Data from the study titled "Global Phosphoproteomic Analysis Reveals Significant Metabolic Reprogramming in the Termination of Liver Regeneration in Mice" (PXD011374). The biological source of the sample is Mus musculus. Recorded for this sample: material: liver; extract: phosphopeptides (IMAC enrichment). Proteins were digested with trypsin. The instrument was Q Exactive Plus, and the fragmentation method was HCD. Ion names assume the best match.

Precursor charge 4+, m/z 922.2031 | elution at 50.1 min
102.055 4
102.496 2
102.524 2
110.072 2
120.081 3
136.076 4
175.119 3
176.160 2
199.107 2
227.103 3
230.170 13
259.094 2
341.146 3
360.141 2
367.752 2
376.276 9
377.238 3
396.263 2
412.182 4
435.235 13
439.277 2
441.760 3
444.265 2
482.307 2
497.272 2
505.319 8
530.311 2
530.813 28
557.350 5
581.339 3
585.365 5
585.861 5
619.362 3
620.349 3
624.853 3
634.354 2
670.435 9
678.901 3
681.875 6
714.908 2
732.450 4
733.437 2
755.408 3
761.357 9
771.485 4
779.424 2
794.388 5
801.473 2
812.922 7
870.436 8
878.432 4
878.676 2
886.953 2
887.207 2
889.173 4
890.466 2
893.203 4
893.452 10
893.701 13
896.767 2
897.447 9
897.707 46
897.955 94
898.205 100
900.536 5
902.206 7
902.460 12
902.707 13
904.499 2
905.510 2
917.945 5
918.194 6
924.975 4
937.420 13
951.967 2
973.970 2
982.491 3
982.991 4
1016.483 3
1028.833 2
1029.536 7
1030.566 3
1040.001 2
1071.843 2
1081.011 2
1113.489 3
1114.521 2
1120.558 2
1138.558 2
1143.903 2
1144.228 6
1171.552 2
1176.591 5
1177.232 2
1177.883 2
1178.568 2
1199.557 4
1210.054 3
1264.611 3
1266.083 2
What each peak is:
  376.276 y1 +K(+229.16)
  505.319 y2 +E
  619.362 y3 +N
  732.450 y4 +I
  634.354 y8²⁺
  973.970 y13²⁺
  377.238 b1 +(+229.16)-F
  367.752 b2²⁺ +K(+229.16)
  396.263 b3²⁺ +G
  530.813 b6²⁺ +PGD
  581.339 b7²⁺ +T
  624.853 b8²⁺ +S
  681.875 b9²⁺ +N
  755.408 b10²⁺ +F
  812.922 b11²⁺ +D
  870.436 b12²⁺ +D
  951.967 b13²⁺ +Y
  1016.483 b14²⁺ +E
  1081.011 b15²⁺ +E
  1210.054 b17²⁺ +EE
  896.767 b19³⁺ +IR
  801.473 y5-H3PO4
  900.536 y6-H3PO4
  585.365 y8-H3PO4²⁺
  924.975 y13-H3PO4²⁺
  982.491 y14-H3PO4²⁺
  1040.001 y15-H3PO4²⁺
  1264.611 y19-H3PO4²⁺
  897.707 precursor-H3PO4⁴⁺
  917.945 precursor-NH3⁴⁺
  102.055 E immonium
  120.081 F immonium
  136.076 Y immonium
  230.170 tag ion
  585.861 y8-H3PO4²⁺ 13C
  897.955 precursor-H3PO4⁴⁺ 13C
  898.205 precursor-H3PO4⁴⁺ 13C2
  918.194 precursor-NH3⁴⁺ 13C
  982.991 y14-H3PO4²⁺ 13C
Potential peptides:
1) (+229.16)-FK(+229.16)GPGDTSNFDDYEEEEIRVS(+79.97)INEK(+229.16) | 99%
Monoisotopic mass: 3684.7805 Da
Error: +0.8 ppm
Intensity explained: 63%
Backbone bonds with an ion: 19 of 24
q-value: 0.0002
Protein match: cAMP-dependent protein kinase catalytic subunit alpha (Prkaca, P05132)
Order not shown by the fragments: P4-D6, I18-R19, V20-S21